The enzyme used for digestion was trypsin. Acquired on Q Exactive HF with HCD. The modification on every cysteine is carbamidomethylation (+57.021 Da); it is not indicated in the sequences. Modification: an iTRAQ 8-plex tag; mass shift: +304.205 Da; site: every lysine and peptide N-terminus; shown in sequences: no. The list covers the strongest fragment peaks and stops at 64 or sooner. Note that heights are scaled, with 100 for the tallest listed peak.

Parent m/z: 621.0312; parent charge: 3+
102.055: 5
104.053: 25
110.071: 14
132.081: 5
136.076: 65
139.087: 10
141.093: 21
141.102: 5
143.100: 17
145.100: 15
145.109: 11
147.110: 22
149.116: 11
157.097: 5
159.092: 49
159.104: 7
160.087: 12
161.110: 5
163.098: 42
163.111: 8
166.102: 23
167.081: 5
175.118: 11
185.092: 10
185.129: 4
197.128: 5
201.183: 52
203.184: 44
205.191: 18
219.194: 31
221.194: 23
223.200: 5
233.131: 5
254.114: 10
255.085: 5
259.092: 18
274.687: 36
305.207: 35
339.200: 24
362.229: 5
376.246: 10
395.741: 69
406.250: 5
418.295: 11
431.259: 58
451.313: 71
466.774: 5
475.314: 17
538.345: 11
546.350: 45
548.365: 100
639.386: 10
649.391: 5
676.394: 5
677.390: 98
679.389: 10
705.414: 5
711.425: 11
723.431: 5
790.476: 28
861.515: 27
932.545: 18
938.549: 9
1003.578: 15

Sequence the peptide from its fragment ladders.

The neutral mass is 1860.072 Da for the 3+ precursor at m/z 621.0312.

y series, read from the C-terminus, beginning at water plus a proton (19.018):
y1 451.313: +432.295 = K(+304.21)
y2 548.365: +97.052 = P
y3 711.425: +163.060 = Y
Intact peptide (MH+) less the final y ion: 1149.65 = a gap, not read here

Reading from the N-terminal end, the b series starts at a proton (1.007):
b1 362.229: +361.222 = G with the terminal +304.21
b2 475.314: +113.085 = L/I
b3 546.350: +71.036 = A
b4 677.390: +131.040 = M
b5 790.476: +113.086 = L/I
b6 861.515: +71.039 = A
b7 932.545: +71.030 = A
b8 1003.578: +71.033 = A

Given the precursor mass, the b ion at 1003.578 and the y ion at 711.425 break bonds that are 147.08 apart: F

Sequence matched: GIAMIAAAFYPK (theoretical mass 1860.079 Da). These steps cannot tell L from I.

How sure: very high
Peaks accounted for:
548.365  y2
677.390  b4
451.313  y1
136.076  imm Y
546.350  b3
274.687  y2++
305.207  whole tag
790.476  b5
861.515  b6
104.053  imm M
932.545  b7
475.314  b2
1003.578  b8
711.425  y3
649.391  a4
362.229  b1